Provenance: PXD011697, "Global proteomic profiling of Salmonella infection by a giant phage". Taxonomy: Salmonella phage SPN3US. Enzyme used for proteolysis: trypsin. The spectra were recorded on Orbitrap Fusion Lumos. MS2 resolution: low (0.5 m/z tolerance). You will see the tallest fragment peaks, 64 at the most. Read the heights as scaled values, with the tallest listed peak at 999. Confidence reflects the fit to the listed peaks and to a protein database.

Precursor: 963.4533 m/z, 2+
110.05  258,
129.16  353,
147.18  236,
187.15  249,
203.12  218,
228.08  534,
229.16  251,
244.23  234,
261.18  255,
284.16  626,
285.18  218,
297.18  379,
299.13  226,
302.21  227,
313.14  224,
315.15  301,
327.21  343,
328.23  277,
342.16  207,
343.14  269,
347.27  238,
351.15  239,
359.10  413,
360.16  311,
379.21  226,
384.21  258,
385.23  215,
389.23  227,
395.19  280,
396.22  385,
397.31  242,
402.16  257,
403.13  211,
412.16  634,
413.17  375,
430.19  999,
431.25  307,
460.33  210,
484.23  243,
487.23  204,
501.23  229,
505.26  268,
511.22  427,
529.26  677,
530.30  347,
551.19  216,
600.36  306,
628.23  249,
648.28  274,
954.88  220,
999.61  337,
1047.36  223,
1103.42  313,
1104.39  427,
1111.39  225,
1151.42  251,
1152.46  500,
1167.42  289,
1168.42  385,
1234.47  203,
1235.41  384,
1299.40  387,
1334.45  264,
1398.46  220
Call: DSVGAVVMGPYADLAEGM(ox)K
Assignment confidence: 0.75
Other contenders: DSVGAVVM(ox)GPYADLAEGMK [0.20]
The site of the modification is ambiguous.
Identified fragments (first sequence):
| m/z | ion |
|---|---|
| 129.16 | y1-H2O |
| 147.18 | y1 |
| 203.12 | b2 |
| 284.16 | b3-H2O |
| 302.21 | b3 |
| 351.15 | y3 |
| 359.10 | b4 |
| 402.16 | a5 |
| 412.16 | b5-H2O |
| 430.19 | b5 |
| 431.25 | b5 iso1 |
| 501.23 | a6 |
| 511.22 | b6-H2O |
| 529.26 | b6 |
| 551.19 | y5 |
| 628.23 | b7 |
| 1167.42 | y11 |